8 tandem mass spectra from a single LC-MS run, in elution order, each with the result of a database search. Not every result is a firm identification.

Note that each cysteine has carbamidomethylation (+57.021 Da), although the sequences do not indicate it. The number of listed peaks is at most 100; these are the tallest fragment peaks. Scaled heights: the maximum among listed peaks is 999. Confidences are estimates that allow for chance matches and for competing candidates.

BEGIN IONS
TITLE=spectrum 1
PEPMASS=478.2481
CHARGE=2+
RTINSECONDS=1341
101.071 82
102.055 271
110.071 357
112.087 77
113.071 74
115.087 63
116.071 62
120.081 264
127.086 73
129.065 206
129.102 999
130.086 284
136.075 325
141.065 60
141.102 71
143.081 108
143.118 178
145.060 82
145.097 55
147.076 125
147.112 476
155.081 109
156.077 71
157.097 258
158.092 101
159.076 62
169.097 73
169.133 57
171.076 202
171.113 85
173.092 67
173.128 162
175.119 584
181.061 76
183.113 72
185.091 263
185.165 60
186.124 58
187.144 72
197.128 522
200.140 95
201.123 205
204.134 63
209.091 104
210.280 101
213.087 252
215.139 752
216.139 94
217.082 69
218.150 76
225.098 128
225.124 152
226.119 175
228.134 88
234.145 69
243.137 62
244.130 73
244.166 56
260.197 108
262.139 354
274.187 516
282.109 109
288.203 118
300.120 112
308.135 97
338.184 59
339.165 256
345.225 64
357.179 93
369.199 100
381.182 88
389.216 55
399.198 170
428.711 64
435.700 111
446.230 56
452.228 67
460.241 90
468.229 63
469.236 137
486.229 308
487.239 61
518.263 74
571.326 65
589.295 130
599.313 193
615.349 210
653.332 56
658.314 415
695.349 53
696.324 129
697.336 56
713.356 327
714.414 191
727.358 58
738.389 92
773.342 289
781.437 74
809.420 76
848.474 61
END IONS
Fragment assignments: 147.112 [y1+ +K], 262.139 [y2+ +N[Deamidated]], 399.198 [y3+ +H], 486.229 [y4+ +S], 599.313 [y5+ +L], 713.356 [y6+ +N], 357.179 [b3+ +EIN], 129.102 [y1-H2O+], 130.086 [y1-NH3+], 244.130 [y2-H2O+], 695.349 [y6-H2O+], 696.324 [y6-NH3+], 809.420 [y7-NH3+], 225.124 [b2-H2O+], 339.165 [b3-H2O+], 102.055 [a1+], 215.139 [a2+], 469.236 [precursor-H2O++], 338.184 [internal LSH], 110.071 [immonium H]
Sequence: EINLSHN[Deamidated]K
Conf.: very strong, 99%
Runners-up: nothing close
Intensity explained: 35%
Source protein: Osteomodulin (OMD, Q99983)
Observed mass: 954.482 Da

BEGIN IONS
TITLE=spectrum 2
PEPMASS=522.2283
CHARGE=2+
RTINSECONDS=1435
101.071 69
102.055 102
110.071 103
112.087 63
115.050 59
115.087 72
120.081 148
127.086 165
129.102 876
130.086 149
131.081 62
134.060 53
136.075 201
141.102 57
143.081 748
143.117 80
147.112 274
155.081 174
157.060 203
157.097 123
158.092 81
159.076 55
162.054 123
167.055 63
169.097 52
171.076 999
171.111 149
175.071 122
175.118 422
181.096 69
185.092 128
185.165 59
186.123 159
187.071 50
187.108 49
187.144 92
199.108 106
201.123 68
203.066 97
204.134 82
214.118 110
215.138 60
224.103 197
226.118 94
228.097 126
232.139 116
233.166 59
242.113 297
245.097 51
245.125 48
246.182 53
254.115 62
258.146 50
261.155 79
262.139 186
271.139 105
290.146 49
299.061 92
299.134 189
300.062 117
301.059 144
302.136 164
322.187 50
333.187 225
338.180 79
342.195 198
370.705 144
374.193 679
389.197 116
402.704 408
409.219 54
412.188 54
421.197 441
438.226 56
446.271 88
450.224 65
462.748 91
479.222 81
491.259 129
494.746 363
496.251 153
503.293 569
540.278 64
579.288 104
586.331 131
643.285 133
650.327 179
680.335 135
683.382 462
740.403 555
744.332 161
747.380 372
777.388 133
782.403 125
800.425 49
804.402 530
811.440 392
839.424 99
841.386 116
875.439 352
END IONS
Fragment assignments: 175.118 [y1+ +R], 322.187 [y2+ +F], 409.219 [y3+ +S], 496.251 [y4+ +S], 643.285 [y5+ +M[Oxidation]], 744.332 [y6+ +T], 841.386 [y7+ +P], 421.197 [y7++], 203.066 [b2+ +SD], 158.092 [y1-NH3+], 479.222 [y4-NH3+], 579.288 [y5-CH4SO+], 680.335 [y6-CH4SO+], 777.388 [y7-CH4SO+], 389.197 [y7-CH4SO++], 412.188 [y7-H2O++], 175.071 [a2+], 112.087 [immonium R-NH3], 120.081 [immonium F]
Sequence: SDPTM[Oxidation]SSFR
Conf.: strong, 90%
Runners-up: nothing close
Intensity explained: 15%
Source protein: Collagen alpha-1(XII) chain (COL12A1, Q99715)
Observed mass: 1042.442 Da
Peptide ends: one end was not made by the enzyme

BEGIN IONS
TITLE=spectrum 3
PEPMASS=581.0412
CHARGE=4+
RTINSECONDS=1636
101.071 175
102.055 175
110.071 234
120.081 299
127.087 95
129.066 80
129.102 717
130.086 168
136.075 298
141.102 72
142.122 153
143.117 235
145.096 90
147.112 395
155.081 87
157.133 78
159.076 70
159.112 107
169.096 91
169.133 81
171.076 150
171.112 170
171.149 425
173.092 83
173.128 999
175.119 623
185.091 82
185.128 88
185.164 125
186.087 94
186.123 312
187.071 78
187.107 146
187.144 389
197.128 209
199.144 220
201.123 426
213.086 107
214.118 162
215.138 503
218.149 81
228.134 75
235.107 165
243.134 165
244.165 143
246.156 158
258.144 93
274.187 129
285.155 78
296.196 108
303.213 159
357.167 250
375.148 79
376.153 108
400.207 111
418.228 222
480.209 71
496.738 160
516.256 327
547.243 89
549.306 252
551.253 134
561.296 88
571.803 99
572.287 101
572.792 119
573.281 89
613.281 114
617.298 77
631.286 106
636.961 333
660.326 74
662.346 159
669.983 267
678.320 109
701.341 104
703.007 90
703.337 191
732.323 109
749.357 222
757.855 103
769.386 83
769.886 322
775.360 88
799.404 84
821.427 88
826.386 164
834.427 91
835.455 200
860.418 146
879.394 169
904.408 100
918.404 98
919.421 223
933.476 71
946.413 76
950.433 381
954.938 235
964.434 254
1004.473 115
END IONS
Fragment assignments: 175.119 [y1+ +R], 303.213 [y2+ +K], 561.296 [y4+ +EQ[Deamidated]], 662.346 [y5+ +T], 799.404 [y6+ +H], 400.207 [y6++], 757.855 [y12++], 826.386 [y13++ +H], 551.253 [y13+++], 919.421 [y15++ +GE], 613.281 [y15+++], 954.938 [y16++ +A], 636.961 [y16+++], 1004.473 [y17++ +V], 669.983 [y17+++], 703.007 [y18+++ +V], 215.138 [b2+ +IT], 197.128 [b2-H2O+], 296.196 [b3-H2O+], 187.144 [a2+], 228.134 [internal VAG], 102.055 [immonium E], 110.071 [immonium H], 703.337 [y18+++ isotope]
Sequence: ITVVAGEHNIEETEHTEQ[Deamidated]KR
Conf.: very strong, 98%
Runners-up: nothing close
Intensity explained: 27%
Source protein: Coagulation factor IX (F9, P00740)
Observed mass: 2320.136 Da

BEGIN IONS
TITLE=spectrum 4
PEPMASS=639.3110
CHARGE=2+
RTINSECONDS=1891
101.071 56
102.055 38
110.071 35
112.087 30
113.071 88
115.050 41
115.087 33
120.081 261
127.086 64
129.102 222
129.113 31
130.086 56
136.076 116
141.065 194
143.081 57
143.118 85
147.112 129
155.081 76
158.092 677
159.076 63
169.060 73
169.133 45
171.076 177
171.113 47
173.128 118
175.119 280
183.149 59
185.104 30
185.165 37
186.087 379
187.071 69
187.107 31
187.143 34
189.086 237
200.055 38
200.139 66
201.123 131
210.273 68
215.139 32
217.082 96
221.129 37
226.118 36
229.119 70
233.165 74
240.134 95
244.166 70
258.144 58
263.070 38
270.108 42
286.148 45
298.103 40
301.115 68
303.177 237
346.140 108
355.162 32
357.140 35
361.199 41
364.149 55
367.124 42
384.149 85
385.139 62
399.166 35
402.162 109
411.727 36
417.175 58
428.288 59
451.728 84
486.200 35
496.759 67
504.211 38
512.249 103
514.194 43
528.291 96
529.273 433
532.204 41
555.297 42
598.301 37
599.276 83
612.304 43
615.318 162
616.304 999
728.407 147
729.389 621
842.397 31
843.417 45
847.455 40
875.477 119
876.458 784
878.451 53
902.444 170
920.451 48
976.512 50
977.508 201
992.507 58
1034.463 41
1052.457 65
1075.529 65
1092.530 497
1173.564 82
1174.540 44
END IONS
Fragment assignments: 175.119 [y1+ +R], 303.177 [y2+ +Q], 529.273 [y4+ +PQ[Deamidated]], 616.304 [y5+ +S], 729.389 [y6+ +I], 876.458 [y7+ +F], 977.508 [y8+ +T], 1092.530 [y9+ +N[Deamidated]], 186.087 [b2+ +NA], 301.115 [b3+ +N[Deamidated]], 402.162 [b4+ +T], 286.148 [y2-NH3+], 512.249 [y4-NH3+], 599.276 [y5-NH3+], 169.060 [b2-NH3+], 384.149 [b4-H2O+], 385.139 [b4-NH3+], 532.204 [b5-NH3+], 158.092 [a2+], 159.076 [internal AN[Deamidated]-CO], 173.128 [internal IS-CO], 187.071 [internal AN[Deamidated]], 189.086 [internal N[Deamidated]T-CO], 201.123 [internal IS], 217.082 [internal N[Deamidated]T], 346.140 [internal N[Deamidated]TF-H2O], 355.162 [internal PQ[Deamidated]Q], 364.149 [internal N[Deamidated]TF], 101.071 [immonium Q], 112.087 [immonium R-NH3], 120.081 [immonium F], 129.113 [immonium R]
Sequence: NAN[Deamidated]TFISPQ[Deamidated]QR
Conf.: strong, 95%
Runners-up: nothing close
Intensity explained: 61%
Source protein: Matrix Gla protein (MGP, P08493)
Observed mass: 1276.607 Da

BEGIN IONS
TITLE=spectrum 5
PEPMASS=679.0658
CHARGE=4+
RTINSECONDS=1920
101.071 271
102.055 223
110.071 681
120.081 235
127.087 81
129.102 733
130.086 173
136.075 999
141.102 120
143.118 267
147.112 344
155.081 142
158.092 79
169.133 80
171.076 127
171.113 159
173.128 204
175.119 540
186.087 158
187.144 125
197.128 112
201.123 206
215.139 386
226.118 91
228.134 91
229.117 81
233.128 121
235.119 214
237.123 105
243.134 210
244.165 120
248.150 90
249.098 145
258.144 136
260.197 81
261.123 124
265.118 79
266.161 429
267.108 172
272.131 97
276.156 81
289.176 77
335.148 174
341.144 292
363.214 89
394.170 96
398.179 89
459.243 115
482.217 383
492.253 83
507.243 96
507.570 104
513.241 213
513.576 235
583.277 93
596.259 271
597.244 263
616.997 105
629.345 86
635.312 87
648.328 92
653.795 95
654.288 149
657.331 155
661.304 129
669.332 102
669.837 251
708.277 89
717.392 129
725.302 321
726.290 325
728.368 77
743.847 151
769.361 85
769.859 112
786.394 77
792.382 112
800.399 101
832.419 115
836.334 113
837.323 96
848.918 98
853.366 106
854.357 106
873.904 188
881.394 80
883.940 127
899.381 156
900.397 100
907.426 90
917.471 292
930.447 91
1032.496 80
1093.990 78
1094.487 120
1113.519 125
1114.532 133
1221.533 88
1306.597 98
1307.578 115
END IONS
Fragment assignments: 175.119 [y1+ +R], 335.148 [y2+ +C], 482.217 [y3+ +F], 596.259 [y4+ +N], 725.302 [y5+ +E], 853.366 [y6+ +Q], 1306.597 [y11+], 653.795 [y11++], 654.288 [y17+++], 1093.990 [y19++ +PE], 261.123 [b2+ +YP], 398.179 [b3+ +H], 635.312 [b11++], 873.904 [b16++], 930.447 [b17++ +L], 158.092 [y1-NH3+], 708.277 [y5-NH3+], 836.334 [y6-NH3+], 743.847 [b13-NH3++], 233.128 [a2+], 226.118 [internal PGA], 341.144 [internal PGAD], 363.214 [internal PHK], 492.253 [internal HKPE], 101.071 [immonium Q], 102.055 [immonium E], 110.071 [immonium H], 120.081 [immonium F], 136.075 [immonium Y], 1094.487 [y19++ isotope]
Sequence: YPHKPEIN[Deamidated]STTHPGADLQENFCR as its M+1 isotope
Conf.: weak, 40%
Runners-up: YPHKPEIN[Deamidated]STTHPGADLQEN[Deamidated]FCR, weak, 40%; YPHKPEIN[Deamidated]STTHPGADLQ[Deamidated]ENFCR, very weak, 5%
Source protein: Prothrombin (F2, P00734)
Observed mass: 2712.234 Da (M+1 peak)

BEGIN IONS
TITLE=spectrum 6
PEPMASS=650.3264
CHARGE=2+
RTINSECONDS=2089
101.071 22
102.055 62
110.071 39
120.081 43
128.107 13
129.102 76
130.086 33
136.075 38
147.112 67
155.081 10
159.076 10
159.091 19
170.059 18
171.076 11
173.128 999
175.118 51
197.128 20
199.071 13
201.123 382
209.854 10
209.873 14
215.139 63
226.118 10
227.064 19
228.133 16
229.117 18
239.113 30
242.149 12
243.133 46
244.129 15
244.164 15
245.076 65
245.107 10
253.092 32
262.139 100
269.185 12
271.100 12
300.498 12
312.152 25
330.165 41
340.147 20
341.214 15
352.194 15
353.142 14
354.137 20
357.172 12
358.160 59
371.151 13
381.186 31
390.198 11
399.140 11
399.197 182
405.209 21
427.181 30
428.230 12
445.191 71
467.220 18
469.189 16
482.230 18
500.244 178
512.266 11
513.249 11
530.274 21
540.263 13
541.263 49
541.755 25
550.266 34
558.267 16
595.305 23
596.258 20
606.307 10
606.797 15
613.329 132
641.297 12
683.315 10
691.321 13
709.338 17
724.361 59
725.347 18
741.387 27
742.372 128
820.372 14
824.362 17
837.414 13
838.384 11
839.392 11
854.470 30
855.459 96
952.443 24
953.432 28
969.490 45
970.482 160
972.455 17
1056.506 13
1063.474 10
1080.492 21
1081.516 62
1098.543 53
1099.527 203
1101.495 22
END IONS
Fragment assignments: 147.112 [y1+ +K], 262.139 [y2+ +N[Deamidated]], 399.197 [y3+ +H], 500.244 [y4+ +T], 613.329 [y5+ +L], 742.372 [y6+ +Q[Deamidated]], 855.459 [y7+ +L], 428.230 [y7++], 970.482 [y8+ +D], 1099.527 [y9+ +E], 550.266 [y9++], 201.123 [b2+ +SL], 330.165 [b3+ +E], 445.191 [b4+ +D], 129.102 [y1-H2O+], 130.086 [y1-NH3+], 244.129 [y2-H2O+], 381.186 [y3-H2O+], 482.230 [y4-H2O+], 724.361 [y6-H2O+], 725.347 [y6-NH3+], 1081.516 [y9-H2O+], 541.263 [y9-H2O++], 541.755 [y9-NH3++], 312.152 [b3-H2O+], 427.181 [b4-H2O+], 540.263 [b5-H2O+], 173.128 [a2+], 197.128 [internal LT-H2O], 215.139 [internal LT], 227.064 [internal ED-H2O], 229.117 [internal DL], 239.113 [internal TH], 243.133 [internal LE], 245.076 [internal ED], 253.092 [internal HN[Deamidated]], 340.147 [internal LED-H2O], 352.194 [internal LTH], 354.137 [internal THN[Deamidated]], 358.160 [internal LED], 467.220 [internal LTHN[Deamidated]], 102.055 [immonium E], 110.071 [immonium H]
Sequence: SLEDLQ[Deamidated]LTHN[Deamidated]K
Conf.: very strong, 99%
Runners-up: nothing close
Intensity explained: 79%
Source protein: Lumican (LUM, P51884)
Observed mass: 1298.638 Da

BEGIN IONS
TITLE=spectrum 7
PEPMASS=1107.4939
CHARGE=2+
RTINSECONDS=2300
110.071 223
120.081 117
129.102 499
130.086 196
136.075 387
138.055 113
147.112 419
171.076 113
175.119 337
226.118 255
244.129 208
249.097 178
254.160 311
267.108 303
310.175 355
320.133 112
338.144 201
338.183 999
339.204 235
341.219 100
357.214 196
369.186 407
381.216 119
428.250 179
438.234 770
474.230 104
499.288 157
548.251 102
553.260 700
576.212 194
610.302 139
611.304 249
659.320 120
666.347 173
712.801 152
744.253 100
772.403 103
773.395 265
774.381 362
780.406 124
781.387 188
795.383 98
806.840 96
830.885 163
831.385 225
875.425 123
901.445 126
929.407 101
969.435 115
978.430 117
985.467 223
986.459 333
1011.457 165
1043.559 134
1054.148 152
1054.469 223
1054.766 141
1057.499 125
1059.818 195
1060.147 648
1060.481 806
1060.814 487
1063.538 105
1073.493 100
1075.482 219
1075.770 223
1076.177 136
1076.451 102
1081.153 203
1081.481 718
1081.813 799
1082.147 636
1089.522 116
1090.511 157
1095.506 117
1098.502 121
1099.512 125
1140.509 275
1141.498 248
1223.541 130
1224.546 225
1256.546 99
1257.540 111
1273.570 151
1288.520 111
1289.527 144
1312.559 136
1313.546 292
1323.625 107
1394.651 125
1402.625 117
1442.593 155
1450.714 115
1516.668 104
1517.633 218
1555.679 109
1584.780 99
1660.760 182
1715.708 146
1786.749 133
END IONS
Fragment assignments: 175.119 [y1+ +R], 338.183 [y2+ +Y], 781.387 [y7+], 1141.498 [y10+ +CAE], 1313.546 [y12+ +GN[Deamidated]], 1442.593 [y13+ +E], 1555.679 [y14+ +L], 1715.708 [y15+ +C], 1786.749 [y16+ +A], 929.407 [y17++ +A], 244.129 [b2+ +DK], 357.214 [b3+ +L], 428.250 [b4+ +A], 499.288 [b5+ +A], 659.320 [b6+ +C], 772.403 [b7+ +L], 901.445 [b8+ +E], 1073.493 [b10+ +GN[Deamidated]], 1660.760 [b16+], 830.885 [b16++], 712.801 [y13-H2O++], 226.118 [b2-H2O+], 339.204 [b3-H2O+], 1098.502 [precursor-H2O++], 136.075 [immonium Y], 831.385 [b16++ isotope]
Sequence: DKLAACLEGN[Deamidated]CAEGLGTN[Deamidated]YR
Conf.: very strong, 98%
Runners-up: nothing close
Intensity explained: 25%
Source protein: Prothrombin (F2, P00734)
Observed mass: 2212.973 Da

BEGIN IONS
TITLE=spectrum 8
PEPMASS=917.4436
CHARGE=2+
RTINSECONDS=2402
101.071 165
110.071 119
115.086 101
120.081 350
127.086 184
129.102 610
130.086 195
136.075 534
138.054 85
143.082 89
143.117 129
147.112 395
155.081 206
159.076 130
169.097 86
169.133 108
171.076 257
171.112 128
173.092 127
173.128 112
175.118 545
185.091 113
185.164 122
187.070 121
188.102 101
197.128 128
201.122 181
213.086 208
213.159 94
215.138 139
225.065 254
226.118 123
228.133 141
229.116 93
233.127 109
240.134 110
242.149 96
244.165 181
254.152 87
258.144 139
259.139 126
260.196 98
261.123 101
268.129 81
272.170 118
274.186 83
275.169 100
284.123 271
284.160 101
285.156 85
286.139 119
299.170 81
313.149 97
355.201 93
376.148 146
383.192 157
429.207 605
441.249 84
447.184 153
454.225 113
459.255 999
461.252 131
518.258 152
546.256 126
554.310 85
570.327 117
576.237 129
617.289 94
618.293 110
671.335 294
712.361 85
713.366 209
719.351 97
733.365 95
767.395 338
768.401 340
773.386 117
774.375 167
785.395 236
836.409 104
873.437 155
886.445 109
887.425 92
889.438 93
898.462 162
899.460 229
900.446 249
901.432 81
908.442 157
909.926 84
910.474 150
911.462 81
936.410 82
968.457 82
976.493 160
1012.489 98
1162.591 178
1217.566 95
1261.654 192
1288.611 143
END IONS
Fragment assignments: 147.112 [y1+ +K], 275.169 [y2+ +Q], 459.255 [y4+ +PS], 671.335 [y6+ +PD], 898.462 [y8+ +LN], 1217.566 [y10+ +TW[Dioxidation]], 1288.611 [y11+ +A], 261.123 [b2+ +YP], 376.148 [b3+ +D], 447.184 [b4+ +A], 546.256 [b5+ +V], 617.289 [b6+ +A], 936.410 [b8+ +TW[Dioxidation]], 129.102 [y1-H2O+], 130.086 [y1-NH3+], 258.144 [y2-NH3+], 441.249 [y4-H2O+], 233.127 [a2+], 518.258 [a5+], 908.442 [precursor-H2O++], 242.149 [internal AVA], 284.123 [internal PDA], 286.139 [internal DAV], 313.149 [internal PSQ], 383.192 [internal PDAV], 454.225 [internal PDAVA], 101.071 [immonium Q], 136.075 [immonium Y]
Sequence: YPDAVATW[Dioxidation]LNPDPSQK
Conf.: strong, 90%
Runners-up: nothing close
Intensity explained: 35%
Source protein: Osteopontin (SPP1, P10451)
Observed mass: 1832.873 Da

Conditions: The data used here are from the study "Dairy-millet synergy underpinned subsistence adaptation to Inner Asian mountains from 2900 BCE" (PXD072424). Organism of origin: Homo sapiens. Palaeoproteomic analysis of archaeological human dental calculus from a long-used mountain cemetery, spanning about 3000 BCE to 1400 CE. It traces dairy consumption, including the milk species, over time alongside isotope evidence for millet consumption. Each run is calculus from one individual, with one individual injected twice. The protein sample was treated with trypsin for digestion. Acquisition was done on Q Exactive HF.